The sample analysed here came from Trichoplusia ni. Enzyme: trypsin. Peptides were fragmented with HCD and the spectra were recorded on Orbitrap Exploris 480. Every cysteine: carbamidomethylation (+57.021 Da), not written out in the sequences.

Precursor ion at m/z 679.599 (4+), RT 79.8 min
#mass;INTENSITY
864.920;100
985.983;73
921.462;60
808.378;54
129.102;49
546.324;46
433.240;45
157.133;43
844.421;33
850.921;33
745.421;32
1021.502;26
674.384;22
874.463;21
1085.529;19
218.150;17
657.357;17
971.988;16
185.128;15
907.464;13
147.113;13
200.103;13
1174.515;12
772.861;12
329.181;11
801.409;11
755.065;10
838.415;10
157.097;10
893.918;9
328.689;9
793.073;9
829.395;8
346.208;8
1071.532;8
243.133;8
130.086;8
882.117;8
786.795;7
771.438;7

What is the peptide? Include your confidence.
- ALENRTNMEDDRVAILEAQLSQAK, almost certain, 99%

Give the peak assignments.
y1 at 147.113 | y2 at 218.150 | y3 at 346.208 | y4 at 433.240 | y5 at 546.324 | y6 at 674.384 | y7 at 745.421 | y8 at 874.463 | y14++ at 771.438 | y21+++ at 801.409 | y22+++ at 844.421 | y23+++ at 882.117 | b2 at 185.128 | b10 at 1174.515 | b13++ at 772.861 | b14++ at 808.378 | b15++ at 864.920 | b16++ at 921.462 | b17++ at 985.983 | b18++ at 1021.502 | b19++ at 1085.529 | y1-H2O at 129.102 | y1-NH3 at 130.086 | y3-NH3 at 329.181 | y6-NH3 at 657.357 | y6-H2O++ at 328.689 | a2 at 157.133 | AQ internal at 200.103 | LE internal at 243.133

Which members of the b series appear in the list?
b2, b10, b13, b14, b15, b16, b17, b18 and b19.

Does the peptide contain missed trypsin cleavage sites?
2 left uncut: after R5 and R12.

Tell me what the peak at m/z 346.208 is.
m/z 346.208 represents y3, namely the last 3 residues (QAK), charge 1+.